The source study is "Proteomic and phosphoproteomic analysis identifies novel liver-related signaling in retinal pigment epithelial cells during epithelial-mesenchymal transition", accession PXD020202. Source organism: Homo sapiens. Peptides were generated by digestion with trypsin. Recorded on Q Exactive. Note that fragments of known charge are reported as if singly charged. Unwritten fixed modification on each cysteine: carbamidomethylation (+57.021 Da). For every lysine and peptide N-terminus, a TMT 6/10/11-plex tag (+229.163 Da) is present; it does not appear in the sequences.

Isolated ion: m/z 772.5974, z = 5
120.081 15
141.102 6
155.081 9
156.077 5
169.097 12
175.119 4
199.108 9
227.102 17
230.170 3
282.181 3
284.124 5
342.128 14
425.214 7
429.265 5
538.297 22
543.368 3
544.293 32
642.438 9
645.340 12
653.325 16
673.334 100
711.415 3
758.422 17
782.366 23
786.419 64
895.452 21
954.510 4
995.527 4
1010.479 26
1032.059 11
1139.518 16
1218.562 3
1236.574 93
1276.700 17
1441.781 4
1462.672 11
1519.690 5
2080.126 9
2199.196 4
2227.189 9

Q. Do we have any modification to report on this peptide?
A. No modifications to list.

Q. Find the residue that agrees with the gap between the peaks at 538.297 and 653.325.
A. Spacing 115.028 -> aspartate (D), residue mass 115.027.

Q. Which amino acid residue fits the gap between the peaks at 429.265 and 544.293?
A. With a residue mass of 115.027, aspartate (D) matches the gap of 115.028.

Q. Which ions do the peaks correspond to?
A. 175.12 -> y(1), 425.21 -> y(3), 538.30 -> y(4), 653.33 -> y(5), 782.37 -> y(6), 895.45 -> y(7), 1010.48 -> y(8), 1139.52 -> y(9), 1236.57 -> y(10), 1462.67 -> y(12), 1519.69 -> y(13), 429.27 -> b(2), 544.29 -> b(3), 673.33 -> b(4), 786.42 -> b(5), 954.51 -> b(7), 2080.13 -> b(18), 2227.19 -> b(19), 1218.56 -> y(10)-H2O, 1032.06 -> b(18)-NH3++, 645.34 -> a(4), 758.42 -> a(5), 2199.20 -> a(19), 141.10 -> internal PA-CO, 155.08 -> internal GP, 169.10 -> internal PA, 199.11 -> internal PE-CO, 227.10 -> internal PE, 282.18 -> internal IPA, 284.12 -> internal GPE, 342.13 -> internal PED, 120.08 -> immonium F, 230.17 -> intact tag

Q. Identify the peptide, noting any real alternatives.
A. AQDEIPALSVSRPQTGLSFLGPEPEDLEDLYSR
Confidence in the match: 0.99

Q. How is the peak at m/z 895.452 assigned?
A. What appears at m/z 895.452 is y(7), namely the last 7 residues (LEDLYSR), charge 1+.

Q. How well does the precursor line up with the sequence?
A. Theory gives m/z 772.5978; the error is then -0.5 ppm.

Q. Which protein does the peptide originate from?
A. 26S proteasome regulatory subunit 6B (PSMC4, P43686), residues 11 to 43.